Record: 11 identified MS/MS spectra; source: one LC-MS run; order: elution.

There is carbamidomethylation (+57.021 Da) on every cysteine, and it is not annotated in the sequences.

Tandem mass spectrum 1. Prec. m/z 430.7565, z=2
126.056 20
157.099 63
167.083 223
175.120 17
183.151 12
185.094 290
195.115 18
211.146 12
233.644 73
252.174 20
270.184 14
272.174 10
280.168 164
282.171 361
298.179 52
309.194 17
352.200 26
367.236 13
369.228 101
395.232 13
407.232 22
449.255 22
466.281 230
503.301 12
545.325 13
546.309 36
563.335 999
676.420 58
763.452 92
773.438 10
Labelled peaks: 175.120 y1; 272.174 y2; 369.228 y3; 466.281 y4; 233.644 y4++; 563.335 y5; 282.171 y5++; 676.420 y6; 763.452 y7; 185.094 b2; 298.179 b3; 395.232 b4; 352.200 y3-NH3; 449.255 y4-NH3; 546.309 y5-NH3; 167.083 b2-H2O; 280.168 b3-H2O; 157.099 a2; 270.184 a3; 367.236 a4; 183.151 int(IP-CO); 195.115 int(PP); 211.146 int(IP)
Best candidate: PSIPPPPR [near certain]
Mods: none; Theoretical neutral mass: 859.4916 Da; Precursor mass error: +8.0 ppm; Source protein: Epidermal growth factor receptor kinase substrate 8 (EPS8, Q12929); Measured neutral mass: 859.498 Da

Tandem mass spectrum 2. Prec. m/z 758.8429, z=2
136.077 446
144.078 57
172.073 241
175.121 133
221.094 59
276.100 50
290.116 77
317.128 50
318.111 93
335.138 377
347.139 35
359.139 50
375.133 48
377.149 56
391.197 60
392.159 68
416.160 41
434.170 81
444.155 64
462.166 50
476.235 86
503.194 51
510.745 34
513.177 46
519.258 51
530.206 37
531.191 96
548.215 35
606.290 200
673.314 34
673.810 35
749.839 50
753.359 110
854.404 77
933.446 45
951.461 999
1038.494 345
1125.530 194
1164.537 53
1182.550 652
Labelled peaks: 175.121 y1; 391.197 y3; 519.258 y4; 606.290 y5; 753.359 y6; 854.404 y7; 951.461 y8; 476.235 y8++; 1038.494 y9; 1125.530 y10; 1182.550 y11; 673.314 y12++; 172.073 b2; 335.138 b3; 392.159 b4; 933.446 y8-H2O; 510.745 y9-H2O++; 1164.537 y11-H2O; 317.128 b3-H2O; 318.111 b3-NH3; 375.133 b4-NH3; 462.166 b5-NH3; 548.215 b6-H2O; 144.078 a2; 749.839 p-H2O++; 221.094 int(GY); 136.077 imm(Y); 673.810 y12++ iso1
Best candidate: NGYGSSPTFSQTDR [near certain]
Mods: none; Theoretical neutral mass: 1515.6590 Da; Precursor mass error: +8.1 ppm; Source protein: Epidermal growth factor receptor kinase substrate 8 (EPS8, Q12929); Measured neutral mass: 1515.671 Da

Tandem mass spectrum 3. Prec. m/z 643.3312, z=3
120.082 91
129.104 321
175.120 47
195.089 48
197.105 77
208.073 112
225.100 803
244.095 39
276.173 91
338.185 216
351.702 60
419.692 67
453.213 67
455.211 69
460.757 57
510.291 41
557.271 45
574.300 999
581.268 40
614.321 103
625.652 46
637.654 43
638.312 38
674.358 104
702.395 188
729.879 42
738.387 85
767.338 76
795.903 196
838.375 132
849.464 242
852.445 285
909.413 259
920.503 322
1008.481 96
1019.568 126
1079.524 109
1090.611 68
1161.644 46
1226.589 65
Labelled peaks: 175.120 y1; 574.300 y5; 702.395 y6; 351.702 y6++; 849.464 y7; 920.503 y8; 460.757 y8++; 1019.568 y9; 510.291 y9++; 1090.611 y10; 1161.644 y11; 674.358 y13++; 738.387 y14++; 795.903 y15++; 852.445 y16++; 614.321 y17+++; 225.100 b2; 338.185 b3; 453.213 b4; 581.268 b5; 767.338 b7; 838.375 b8; 419.692 b8++; 909.413 b9; 455.211 b9++; 1008.481 b10; 1079.524 b11; 1226.589 b12; 557.271 y5-NH3; 729.879 y14-NH3++; 197.105 a2; 637.654 p-NH3+++; 244.095 int(DQ); 276.173 int(FK); 120.082 imm(F)
Best candidate: SHLDQGEAAVAFKPTSNR [near certain]
Mods: none; Theoretical neutral mass: 1926.9548 Da; Precursor mass error: +8.8 ppm; Source protein: Epidermal growth factor receptor kinase substrate 8 (EPS8, Q12929); Measured neutral mass: 1926.972 Da

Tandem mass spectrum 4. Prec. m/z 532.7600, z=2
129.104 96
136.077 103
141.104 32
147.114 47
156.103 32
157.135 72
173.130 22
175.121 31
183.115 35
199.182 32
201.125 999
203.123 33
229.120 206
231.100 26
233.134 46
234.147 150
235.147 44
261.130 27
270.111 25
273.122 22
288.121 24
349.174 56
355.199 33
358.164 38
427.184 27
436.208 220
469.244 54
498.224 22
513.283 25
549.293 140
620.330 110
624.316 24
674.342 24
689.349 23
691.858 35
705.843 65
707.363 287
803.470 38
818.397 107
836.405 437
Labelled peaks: 147.114 y1; 234.147 y2; 349.174 y3; 436.208 y4; 549.293 y5; 620.330 y6; 707.363 y7; 836.405 y8; 229.120 b2; 358.164 b3; 129.104 y1-H2O; 689.349 y7-H2O; 818.397 y8-H2O; 427.184 b4-H2O; 498.224 b5-H2O; 201.125 a2; 270.111 int(ESA-H2O); 288.121 int(ESA)
Best candidate: DIESAISDSK [very likely]
Mods: none; Theoretical neutral mass: 1063.5033 Da; Precursor mass error: +2.0 ppm; Source protein: Epidermal growth factor receptor kinase substrate 8 (EPS8, Q12929); Measured neutral mass: 1063.505 Da

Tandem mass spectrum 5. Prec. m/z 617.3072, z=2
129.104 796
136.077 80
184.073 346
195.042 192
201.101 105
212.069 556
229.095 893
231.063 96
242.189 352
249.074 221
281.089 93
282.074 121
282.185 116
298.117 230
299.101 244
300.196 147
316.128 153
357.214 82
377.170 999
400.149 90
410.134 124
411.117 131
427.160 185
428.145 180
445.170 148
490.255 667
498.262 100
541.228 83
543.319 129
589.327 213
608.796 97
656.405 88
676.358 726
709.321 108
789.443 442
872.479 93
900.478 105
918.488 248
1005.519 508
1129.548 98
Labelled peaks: 249.074 y2; 377.170 y3; 490.255 y4; 589.327 y5; 676.358 y6; 789.443 y7; 918.488 y8; 1005.519 y9; 229.095 b2; 316.128 b3; 445.170 b4; 231.063 y2-H2O; 900.478 y8-H2O; 212.069 b2-NH3; 298.117 b3-H2O; 299.101 b3-NH3; 427.160 b4-H2O; 428.145 b4-NH3; 541.228 b5-NH3; 201.101 a2; 608.796 p-NH3++; 242.189 int(LK); 282.185 int(LSV-H2O); 300.196 int(LSV); 357.214 int(LKD)
Best candidate: NNSELSVLKDD [near certain]
Mods: none; Theoretical neutral mass: 1232.5885 Da; Precursor mass error: +9.2 ppm; Source protein: Epidermal growth factor receptor kinase substrate 8 (EPS8, Q12929); Measured neutral mass: 1232.600 Da

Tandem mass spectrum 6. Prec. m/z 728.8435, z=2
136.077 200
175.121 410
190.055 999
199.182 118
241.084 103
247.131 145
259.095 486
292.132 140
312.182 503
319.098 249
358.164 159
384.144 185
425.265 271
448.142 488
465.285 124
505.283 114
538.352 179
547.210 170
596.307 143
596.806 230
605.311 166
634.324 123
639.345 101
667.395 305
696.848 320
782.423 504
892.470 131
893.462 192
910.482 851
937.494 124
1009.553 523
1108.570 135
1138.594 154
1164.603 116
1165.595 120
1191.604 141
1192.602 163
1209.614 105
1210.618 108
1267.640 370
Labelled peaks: 175.121 y1; 312.182 y2; 425.265 y3; 538.352 y4; 667.395 y5; 782.423 y6; 910.482 y7; 1009.553 y8; 505.283 y8++; 1138.594 y9; 1267.640 y10; 634.324 y10++; 190.055 b1; 319.098 b2; 448.142 b3; 547.210 b4; 892.470 y7-H2O; 893.462 y7-NH3; 384.144 b3-CH4SO; 696.848 p-CH4SO++; 241.084 int(EE-H2O); 259.095 int(EE); 358.164 int(EEV)
Best candidate: (ac)-M(ox)EEVQDELIHR [near certain]
Mods: acetylation on the N-terminus and oxidation on M1; Theoretical neutral mass: 1455.6664 Da; Precursor mass error: +4.2 ppm; Source protein: Epidermal growth factor receptor kinase substrate 8 (EPS8, Q12929); Measured neutral mass: 1455.672 Da

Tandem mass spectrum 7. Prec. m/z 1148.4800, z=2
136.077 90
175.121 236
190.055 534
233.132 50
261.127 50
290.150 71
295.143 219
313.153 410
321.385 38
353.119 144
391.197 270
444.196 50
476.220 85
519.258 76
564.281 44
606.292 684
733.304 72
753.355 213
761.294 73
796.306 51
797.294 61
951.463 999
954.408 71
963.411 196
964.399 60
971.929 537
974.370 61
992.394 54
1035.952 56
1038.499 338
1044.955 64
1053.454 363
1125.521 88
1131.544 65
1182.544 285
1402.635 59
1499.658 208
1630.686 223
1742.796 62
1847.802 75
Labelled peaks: 175.121 y1; 290.150 y2; 391.197 y3; 519.258 y4; 606.292 y5; 753.355 y6; 951.463 y8; 1038.499 y9; 1125.521 y10; 1182.544 y11; 1402.635 y13; 1499.658 y14-NH3; 1630.686 y15-NH3; 971.929 y18-NH3++; 1053.454 y19-NH3++; 233.132 int(YP-CO); 261.127 int(YP); 295.143 int(PSQ-H2O); 313.153 int(PSQ); 444.196 int(PSQM); 476.220 int(YPSQ); 136.077 imm(Y)
Best candidate: (ac)-MYPSQMNGYGSSPTFSQTDR [very likely]
Mods: acetylation on the N-terminus; Theoretical neutral mass: 2294.9572 Da; Precursor mass error: -5.1 ppm; Source protein: Epidermal growth factor receptor kinase substrate 8 (EPS8, Q12929); Measured neutral mass: 2294.945 Da

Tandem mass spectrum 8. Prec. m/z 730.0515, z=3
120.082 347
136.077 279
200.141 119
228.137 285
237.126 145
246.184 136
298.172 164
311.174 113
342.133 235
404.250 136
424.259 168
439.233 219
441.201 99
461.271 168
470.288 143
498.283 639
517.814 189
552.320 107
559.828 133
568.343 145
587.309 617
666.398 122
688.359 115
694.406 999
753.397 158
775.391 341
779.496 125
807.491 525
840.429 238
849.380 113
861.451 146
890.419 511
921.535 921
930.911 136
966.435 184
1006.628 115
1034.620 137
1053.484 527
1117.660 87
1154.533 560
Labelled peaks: 246.184 y2; 587.309 y5; 688.359 y6; 775.391 y7; 890.419 y8; 1053.484 y9; 1154.533 y10; 498.283 b4; 298.172 b5++; 694.406 b6; 807.491 b7; 404.250 b7++; 921.535 b8; 461.271 b8++; 1034.620 b9; 517.814 b9++; 568.343 b10++; 1117.660 b10-H2O; 559.828 b10-NH3++; 470.288 a4; 779.496 a7; 1006.628 a9; 200.141 int(IN-CO); 228.137 int(IN); 311.174 int(NVP); 342.133 int(PED); 424.259 int(PVIN); 441.201 int(PEDV); 136.077 imm(Y)
Best candidate: RQNVPVINITYDSTPEDVK [near certain]
Mods: none; Theoretical neutral mass: 2187.1172 Da; Precursor mass error: +7.1 ppm; Source protein: Epidermal growth factor receptor kinase substrate 8 (EPS8, Q12929); Measured neutral mass: 2187.133 Da
Likely also present: LSTEHSSVSEYHPADGYAFSSNIYTR, 4+, precursor 730.34. Ions: 439.233 y3; 552.320 y4; 753.397 y6; 840.429 y7

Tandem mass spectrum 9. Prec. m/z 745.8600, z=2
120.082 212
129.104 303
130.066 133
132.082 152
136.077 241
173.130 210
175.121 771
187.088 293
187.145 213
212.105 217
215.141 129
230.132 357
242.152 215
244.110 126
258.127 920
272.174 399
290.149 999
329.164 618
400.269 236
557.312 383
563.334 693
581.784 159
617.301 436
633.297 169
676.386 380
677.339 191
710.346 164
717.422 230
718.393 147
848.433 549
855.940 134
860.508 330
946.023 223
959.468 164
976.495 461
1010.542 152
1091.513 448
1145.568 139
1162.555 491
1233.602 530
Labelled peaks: 175.121 y1; 272.174 y2; 400.269 y3; 676.386 y5; 848.433 y7; 976.495 y8; 1091.513 y9; 1162.555 y10; 581.784 y10++; 1233.602 y11; 617.301 y11++; 710.346 y12++; 258.127 b2; 329.164 b3; 959.468 y8-NH3; 230.132 a2; 120.082 imm(F)
Best candidate: AWAADQGDFEKPR [near certain]
Mods: none; Theoretical neutral mass: 1489.6950 Da; Precursor mass error: +7.0 ppm; Source protein: Epidermal growth factor receptor kinase substrate 8 (EPS8, Q12929); Measured neutral mass: 1489.705 Da

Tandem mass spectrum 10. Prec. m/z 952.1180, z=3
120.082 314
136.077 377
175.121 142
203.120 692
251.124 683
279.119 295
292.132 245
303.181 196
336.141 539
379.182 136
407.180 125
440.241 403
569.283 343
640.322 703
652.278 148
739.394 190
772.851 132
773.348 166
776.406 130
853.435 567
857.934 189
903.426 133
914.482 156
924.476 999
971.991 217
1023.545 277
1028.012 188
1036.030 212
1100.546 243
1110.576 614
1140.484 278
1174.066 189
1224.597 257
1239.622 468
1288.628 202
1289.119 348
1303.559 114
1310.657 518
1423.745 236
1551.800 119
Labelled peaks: 175.121 y1; 303.181 y2; 440.241 y3; 569.283 y4; 640.322 y5; 739.394 y6; 853.435 y7; 924.476 y8; 1023.545 y9; 1110.576 y10; 1239.622 y11; 1310.657 y12; 1423.745 y13; 1551.800 y14; 776.406 y14++; 857.934 y15++; 914.482 y16++; 971.991 y17++; 1036.030 y18++; 1100.546 y19++; 1174.066 y20++; 1224.597 y21++; 1288.628 y23++; 279.119 b2; 336.141 b3; 407.180 b4; 1140.484 b10; 1303.559 b11; 251.124 a2; 379.182 a4; 292.132 int(YQ); 120.082 imm(F); 136.077 imm(Y); 1289.119 y23++ iso1
Best candidate: FMGATM(ox)EQDLYQLAESVANVAEHQR [near certain]
Mods: oxidation on M6; Theoretical neutral mass: 2853.3062 Da; Precursor mass error: +9.1 ppm; Source protein: Epidermal growth factor receptor kinase substrate 8 (EPS8, Q12929); Measured neutral mass: 2853.332 Da

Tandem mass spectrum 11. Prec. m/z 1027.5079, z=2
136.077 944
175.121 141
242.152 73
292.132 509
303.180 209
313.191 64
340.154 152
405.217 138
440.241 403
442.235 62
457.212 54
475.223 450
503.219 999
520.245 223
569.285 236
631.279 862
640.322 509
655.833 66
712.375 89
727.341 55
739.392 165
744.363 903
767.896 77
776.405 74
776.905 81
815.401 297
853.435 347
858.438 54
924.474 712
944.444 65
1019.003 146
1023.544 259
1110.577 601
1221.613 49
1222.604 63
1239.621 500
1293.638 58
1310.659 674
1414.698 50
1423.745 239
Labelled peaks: 175.121 y1; 303.180 y2; 440.241 y3; 569.285 y4; 640.322 y5; 739.392 y6; 853.435 y7; 924.474 y8; 1023.544 y9; 1110.577 y10; 1239.621 y11; 1310.659 y12; 655.833 y12++; 1423.745 y13; 712.375 y13++; 776.405 y14++; 340.154 b3; 503.219 b4; 631.279 b5; 744.363 b6; 815.401 b7; 944.444 b8; 1414.698 b13; 1221.613 y11-H2O; 1222.604 y11-NH3; 1293.638 y12-NH3; 767.896 y14-NH3++; 727.341 b6-NH3; 475.223 a4; 1019.003 p-NH3++; 242.152 int(QL); 292.132 int(YQ); 313.191 int(QLA); 405.217 int(LYQ); 442.235 int(QLAE); 520.245 int(DLYQ); 136.077 imm(Y); 776.905 y14++ iso1
Best candidate: (pyro)-QDLYQLAESVANVAEHQR [near certain]
Mods: cyclisation to pyroglutamate on the N-terminus; Theoretical neutral mass: 2052.9865 Da; Precursor mass error: +7.2 ppm; Source protein: Epidermal growth factor receptor kinase substrate 8 (EPS8, Q12929); Measured neutral mass: 2053.001 Da

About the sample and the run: This sample is of Homo sapiens origin. Peptides were fragmented with HCD.